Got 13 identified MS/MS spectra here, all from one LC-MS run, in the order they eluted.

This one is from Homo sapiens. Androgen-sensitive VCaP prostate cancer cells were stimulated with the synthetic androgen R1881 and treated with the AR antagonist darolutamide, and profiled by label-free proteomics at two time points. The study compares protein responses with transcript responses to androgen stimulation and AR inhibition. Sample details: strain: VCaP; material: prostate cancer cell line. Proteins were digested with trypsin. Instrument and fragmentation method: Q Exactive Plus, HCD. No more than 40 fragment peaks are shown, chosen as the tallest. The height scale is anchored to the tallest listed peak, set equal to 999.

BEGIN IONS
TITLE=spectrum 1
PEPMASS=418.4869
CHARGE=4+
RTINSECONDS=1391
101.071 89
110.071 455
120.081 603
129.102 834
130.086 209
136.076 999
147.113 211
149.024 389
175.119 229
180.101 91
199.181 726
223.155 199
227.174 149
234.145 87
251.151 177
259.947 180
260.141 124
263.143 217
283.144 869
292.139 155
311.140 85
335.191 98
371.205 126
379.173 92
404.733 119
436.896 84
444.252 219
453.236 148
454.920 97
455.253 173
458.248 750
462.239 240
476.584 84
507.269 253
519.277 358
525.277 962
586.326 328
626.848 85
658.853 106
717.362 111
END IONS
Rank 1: LIQTM(ox)RPPAKPSTSK
Confidence: 90%
Modified residues: oxidation on M5
Explained intensity: 27%
Bonds covered: 6 of 14
Ion assignments: y1-H2O at 129.102 | a2 at 199.181 | y5 at 519.277 | y1 at 147.113 | y1-NH3 at 130.086 | b2 at 227.174 | b6-H2O++ at 371.205 | y5++ at 260.141 | y12++ at 658.853 | y3 at 335.191 | imm(Q) at 101.071 | y2 at 234.145

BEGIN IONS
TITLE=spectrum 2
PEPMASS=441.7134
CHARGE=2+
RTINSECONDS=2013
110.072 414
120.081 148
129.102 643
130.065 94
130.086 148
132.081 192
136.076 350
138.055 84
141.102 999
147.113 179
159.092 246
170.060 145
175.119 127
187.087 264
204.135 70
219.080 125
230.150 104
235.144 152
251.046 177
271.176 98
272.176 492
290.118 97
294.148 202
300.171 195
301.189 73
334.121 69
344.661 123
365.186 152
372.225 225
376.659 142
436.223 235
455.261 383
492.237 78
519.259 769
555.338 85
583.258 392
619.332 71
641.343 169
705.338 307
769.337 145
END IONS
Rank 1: LWM(ox)AAM(ox)K
Confidence: 99%
Modified residues: oxidation on M3 and oxidation on M6
Explained intensity: 52%
Bonds covered: 6 of 6
Ion assignments: y5-CH4SO at 519.259 | y1-H2O at 129.102 | a2 at 272.176 | y5 at 583.258 | y6-CH4SO at 705.338 | imm(W) at 159.092 | y4 at 436.223 | y4-CH4SO at 372.225 | y2 at 294.148 | b2 at 300.171 | y1 at 147.113 | y3 at 365.186 | y1-NH3 at 130.086 | y6 at 769.337 | y6-NH3++ at 376.659 | y2-CH4SO at 230.150 | internal M(ox)AA at 290.118 | y3-CH4SO at 301.189

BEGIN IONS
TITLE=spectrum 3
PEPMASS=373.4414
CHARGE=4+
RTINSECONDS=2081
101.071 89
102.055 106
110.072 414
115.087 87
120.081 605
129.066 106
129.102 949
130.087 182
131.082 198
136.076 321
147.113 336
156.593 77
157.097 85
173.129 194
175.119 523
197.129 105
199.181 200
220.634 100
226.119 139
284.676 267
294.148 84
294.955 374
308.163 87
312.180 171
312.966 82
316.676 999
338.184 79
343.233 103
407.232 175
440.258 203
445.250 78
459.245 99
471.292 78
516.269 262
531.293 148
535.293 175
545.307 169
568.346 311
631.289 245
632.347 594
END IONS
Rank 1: LKELGATM(ox)DGFHR
Confidence: 90%
Modified residues: oxidation on M8
Explained intensity: 27%
Bonds covered: 5 of 12
Ion assignments: imm(F) at 120.081 | y1 at 175.119 | imm(H) at 110.072 | y4 at 516.269 | y5 at 631.289 | y2 at 312.180 | imm(E) at 102.055 | a3 at 343.233 | y3 at 459.245 | y2++ at 156.593

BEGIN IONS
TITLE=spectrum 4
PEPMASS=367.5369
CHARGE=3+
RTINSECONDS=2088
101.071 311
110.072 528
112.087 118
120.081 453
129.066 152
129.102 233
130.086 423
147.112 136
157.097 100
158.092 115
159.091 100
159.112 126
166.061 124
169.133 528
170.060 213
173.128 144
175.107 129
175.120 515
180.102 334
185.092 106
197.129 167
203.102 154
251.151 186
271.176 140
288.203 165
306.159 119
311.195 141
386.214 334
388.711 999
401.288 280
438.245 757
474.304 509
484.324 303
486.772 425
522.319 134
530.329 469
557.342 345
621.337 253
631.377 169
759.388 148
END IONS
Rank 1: GAPVSFRPGGR
Confidence: 99%
Modified residues: none
Explained intensity: 39%
Bonds covered: 5 of 10
Ion assignments: y7++ at 388.711 | y8++ at 438.245 | y1 at 175.120 | imm(F) at 120.081 | y9++ at 486.772 | y4 at 386.214 | a2 at 101.071 | b2 at 129.066 | y7-NH3 at 759.388 | imm(R-NH3) at 112.087 | y1-NH3 at 158.092

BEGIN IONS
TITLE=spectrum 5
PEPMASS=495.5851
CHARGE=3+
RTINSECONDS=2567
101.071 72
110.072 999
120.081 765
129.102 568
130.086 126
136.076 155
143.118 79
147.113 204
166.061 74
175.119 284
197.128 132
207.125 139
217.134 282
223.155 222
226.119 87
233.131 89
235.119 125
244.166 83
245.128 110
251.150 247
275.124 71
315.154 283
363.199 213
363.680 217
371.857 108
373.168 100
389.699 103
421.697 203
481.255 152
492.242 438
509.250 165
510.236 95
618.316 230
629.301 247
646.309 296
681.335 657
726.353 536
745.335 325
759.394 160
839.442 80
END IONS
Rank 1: (pyro)-QLFHHLPHETSR
Confidence: 99%
Modified residues: cyclisation to pyroglutamate on the N-terminus
Explained intensity: 66%
Bonds covered: 8 of 11
Ion assignments: imm(H) at 110.072 | imm(F) at 120.081 | y6 at 726.353 | y4 at 492.242 | b5 at 646.309 | y1 at 175.119 | y5++ at 315.154 | internal HL at 251.150 | y5 at 629.301 | a5 at 618.316 | internal HL-CO at 223.155 | y6++ at 363.680 | y3 at 363.199 | b4 at 509.250 | b6 at 759.394 | a4 at 481.255 | internal PH-CO at 207.125 | a2 at 197.128 | internal PH at 235.119 | y2-NH3 at 245.128 | y9+++ at 371.857 | y7 at 839.442 | imm(Q) at 101.071 | internal HH at 275.124

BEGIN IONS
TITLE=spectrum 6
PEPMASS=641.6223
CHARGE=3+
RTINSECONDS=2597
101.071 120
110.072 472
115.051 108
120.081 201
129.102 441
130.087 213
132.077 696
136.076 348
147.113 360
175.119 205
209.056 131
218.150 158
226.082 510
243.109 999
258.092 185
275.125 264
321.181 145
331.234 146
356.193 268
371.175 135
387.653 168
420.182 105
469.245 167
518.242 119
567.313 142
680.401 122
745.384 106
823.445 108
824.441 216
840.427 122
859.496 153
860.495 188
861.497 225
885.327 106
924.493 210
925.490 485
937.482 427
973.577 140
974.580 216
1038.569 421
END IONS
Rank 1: HHYM(ox)DGQTPC(cam)LFVSSK
Confidence: 99%
Modified residues: oxidation on M4 and carbamidomethylation on C10
Explained intensity: 40%
Bonds covered: 8 of 15
Ion assignments: imm(H) at 110.072 | y1-H2O at 129.102 | y8 at 937.482 | y1 at 147.113 | imm(Y) at 136.076 | b2 at 275.125 | y1-NH3 at 130.087 | imm(F) at 120.081 | y8++ at 469.245 | y3 at 321.181 | y5 at 567.313 | internal PC(cam)L at 371.175 | y6 at 680.401 | y7 at 840.427 | imm(Q) at 101.071 | internal PC(cam)LF at 518.242 | b7 at 885.327 | b3-H2O at 420.182

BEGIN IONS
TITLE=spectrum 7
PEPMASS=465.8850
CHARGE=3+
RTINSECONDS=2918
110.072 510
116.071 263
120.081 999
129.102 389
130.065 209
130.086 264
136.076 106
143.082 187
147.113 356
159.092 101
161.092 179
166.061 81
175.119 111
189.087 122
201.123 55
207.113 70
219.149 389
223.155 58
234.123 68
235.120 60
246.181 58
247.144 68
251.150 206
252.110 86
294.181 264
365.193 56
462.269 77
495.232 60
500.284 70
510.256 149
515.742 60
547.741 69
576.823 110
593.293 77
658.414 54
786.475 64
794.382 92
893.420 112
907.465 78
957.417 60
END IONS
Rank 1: STLHNWM(ox)SEFK
Confidence: 99%
Modified residues: oxidation on M7
Explained intensity: 64%
Bonds covered: 6 of 10
Ion assignments: imm(F) at 120.081 | imm(H) at 110.072 | y1-H2O at 129.102 | y1 at 147.113 | y1-NH3 at 130.086 | y2 at 294.181 | internal LH at 251.150 | a2 at 161.092 | y4 at 510.256 | b2 at 189.087 | y7-CH4SO at 893.420 | imm(W) at 159.092 | internal HN at 252.110 | y5-CH4SO at 593.293 | y8++ at 547.741 | y7 at 957.417 | y8-CH4SO++ at 515.742 | internal LH-CO at 223.155 | internal LHN at 365.193

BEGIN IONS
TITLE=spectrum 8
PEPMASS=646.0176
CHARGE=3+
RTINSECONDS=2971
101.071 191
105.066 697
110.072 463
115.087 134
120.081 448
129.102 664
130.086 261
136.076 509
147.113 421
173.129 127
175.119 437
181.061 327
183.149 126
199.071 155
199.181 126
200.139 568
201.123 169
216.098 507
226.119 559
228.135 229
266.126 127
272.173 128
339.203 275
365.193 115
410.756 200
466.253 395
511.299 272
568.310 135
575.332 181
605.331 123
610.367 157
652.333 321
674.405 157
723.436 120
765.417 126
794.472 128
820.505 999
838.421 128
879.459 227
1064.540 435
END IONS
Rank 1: SQPQLTQM(ox)SVPLVHQVK
Confidence: 90%
Modified residues: oxidation on M8
Explained intensity: 42%
Bonds covered: 5 of 16
Ion assignments: y7 at 820.505 | y1-H2O at 129.102 | b2 at 216.098 | imm(H) at 110.072 | y1 at 147.113 | internal PQL at 339.203 | y4 at 511.299 | y1-NH3 at 130.086 | y7++ at 410.756 | imm(Q) at 101.071 | internal PLVHQ at 575.332 | y5 at 610.367 | b2-NH3 at 199.071 | internal PQLTQ at 568.310 | internal VHQ at 365.193

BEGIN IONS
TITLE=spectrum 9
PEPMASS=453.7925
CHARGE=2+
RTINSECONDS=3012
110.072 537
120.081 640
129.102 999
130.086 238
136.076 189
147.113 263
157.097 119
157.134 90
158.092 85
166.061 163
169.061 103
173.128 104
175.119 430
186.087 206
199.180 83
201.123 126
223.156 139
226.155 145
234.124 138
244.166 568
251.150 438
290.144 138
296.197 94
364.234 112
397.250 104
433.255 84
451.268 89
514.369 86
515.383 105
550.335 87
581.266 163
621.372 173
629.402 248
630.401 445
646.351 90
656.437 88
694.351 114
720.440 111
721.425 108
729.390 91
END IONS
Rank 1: LHLSIVPK
Confidence: 99%
Modified residues: none
Explained intensity: 46%
Bonds covered: 6 of 7
Ion assignments: y1-H2O at 129.102 | y2 at 244.166 | imm(H) at 110.072 | b2 at 251.150 | y1 at 147.113 | y1-NH3 at 130.086 | y2-H2O at 226.155 | a2 at 223.156 | b3 at 364.234 | y7++ at 397.250 | b4 at 451.268 | y6 at 656.437 | b4-H2O at 433.255

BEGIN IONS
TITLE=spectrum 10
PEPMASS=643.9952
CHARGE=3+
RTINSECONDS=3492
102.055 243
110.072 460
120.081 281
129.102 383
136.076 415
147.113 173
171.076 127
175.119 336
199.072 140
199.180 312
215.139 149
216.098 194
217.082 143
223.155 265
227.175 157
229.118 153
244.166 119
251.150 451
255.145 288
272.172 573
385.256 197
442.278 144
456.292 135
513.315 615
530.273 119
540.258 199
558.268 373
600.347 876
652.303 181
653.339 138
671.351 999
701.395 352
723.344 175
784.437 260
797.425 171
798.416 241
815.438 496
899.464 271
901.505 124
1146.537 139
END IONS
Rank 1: HLGSYLLDSENTSGALPR
Confidence: 99%
Modified residues: none
Explained intensity: 84%
Bonds covered: 13 of 17
Ion assignments: b6 at 671.351 | y6 at 600.347 | y5 at 513.315 | y2 at 272.172 | y8 at 815.438 | imm(H) at 110.072 | b2 at 251.150 | imm(Y) at 136.076 | b5 at 558.268 | y7 at 701.395 | y1 at 175.119 | internal LL-CO at 199.180 | y2-NH3 at 255.145 | b8 at 899.464 | a2 at 223.155 | b7 at 784.437 | imm(E) at 102.055 | y8-NH3 at 798.416 | b5-H2O at 540.258 | y3 at 385.256 | internal NT at 216.098 | y8-H2O at 797.425 | internal LL at 227.175 | internal LD at 229.118 | internal SE at 217.082 | internal SE-H2O at 199.072 | y11 at 1146.537 | b6-H2O at 653.339 | y4 at 456.292 | a5 at 530.273

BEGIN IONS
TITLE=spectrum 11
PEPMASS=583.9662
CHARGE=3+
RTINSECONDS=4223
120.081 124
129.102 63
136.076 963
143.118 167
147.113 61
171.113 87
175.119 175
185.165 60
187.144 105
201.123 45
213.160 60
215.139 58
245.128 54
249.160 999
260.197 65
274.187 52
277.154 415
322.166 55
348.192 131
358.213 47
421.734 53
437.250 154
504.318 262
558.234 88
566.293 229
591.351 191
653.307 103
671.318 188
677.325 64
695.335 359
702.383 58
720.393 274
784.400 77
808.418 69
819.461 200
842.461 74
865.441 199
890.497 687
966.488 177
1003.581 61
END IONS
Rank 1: M(ox)ATHTLITGLEEYVR
Confidence: 99%
Modified residues: oxidation on M1
Explained intensity: 39%
Bonds covered: 10 of 14
Ion assignments: imm(Y) at 136.076 | y5 at 695.335 | y4 at 566.293 | y7 at 865.441 | b6 at 671.318 | y8 at 966.488 | y1 at 175.119 | y3 at 437.250 | b6-H2O at 653.307 | b5 at 558.234 | b7 at 784.400 | y6 at 808.418 | y5-H2O at 677.325 | y2 at 274.187
Probably mixed in: YLAVESPFLK/2 at m/z 583.83, with y1 at 147.113 | y2 at 260.197 | b2 at 277.154 | b3 at 348.192 | y4 at 504.318 | y5 at 591.351 | y6 at 720.393 | y7 at 819.461 | y8 at 890.497 | y9 at 1003.581

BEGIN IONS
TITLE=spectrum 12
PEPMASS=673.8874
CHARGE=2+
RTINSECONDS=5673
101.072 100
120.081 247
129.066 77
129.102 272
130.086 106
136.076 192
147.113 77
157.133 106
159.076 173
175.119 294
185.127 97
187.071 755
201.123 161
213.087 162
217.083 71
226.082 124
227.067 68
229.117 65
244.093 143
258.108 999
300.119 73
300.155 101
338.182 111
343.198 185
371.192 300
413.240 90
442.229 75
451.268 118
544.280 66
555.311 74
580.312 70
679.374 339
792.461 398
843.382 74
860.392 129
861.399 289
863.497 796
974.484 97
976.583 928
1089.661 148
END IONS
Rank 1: DAAILAIVEIYR
Confidence: 99%
Modified residues: none
Explained intensity: 73%
Bonds covered: 10 of 11
Ion assignments: b3 at 258.108 | y8 at 976.583 | y7 at 863.497 | b2 at 187.071 | y6 at 792.461 | y5 at 679.374 | b4 at 371.192 | y1 at 175.119 | imm(Y) at 136.076 | a4 at 343.198 | a2 at 159.076 | internal VE-CO at 201.123 | y9 at 1089.661 | y3 at 451.268 | y2 at 338.182 | internal AI-CO at 157.133 | internal AI at 185.127 | internal AIVE at 413.240 | b6 at 555.311 | y4 at 580.312 | internal VE at 229.117

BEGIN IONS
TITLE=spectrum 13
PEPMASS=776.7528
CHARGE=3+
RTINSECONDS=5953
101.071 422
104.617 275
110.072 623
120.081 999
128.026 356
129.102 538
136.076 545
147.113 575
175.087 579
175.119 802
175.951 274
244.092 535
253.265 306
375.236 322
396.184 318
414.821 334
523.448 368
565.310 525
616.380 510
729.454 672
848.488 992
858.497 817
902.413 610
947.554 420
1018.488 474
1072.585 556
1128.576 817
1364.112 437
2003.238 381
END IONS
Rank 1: DSSLLRDDLIQDVEIQIISR
Confidence: 90%
Modified residues: none
Explained intensity: 36%
Bonds covered: 8 of 19
Ion assignments: y7 at 858.497 | b10 at 1128.576 | y1 at 175.119 | y6 at 729.454 | b8 at 902.413 | y9 at 1072.585 | y5 at 616.380 | imm(Q) at 101.071 | y3 at 375.236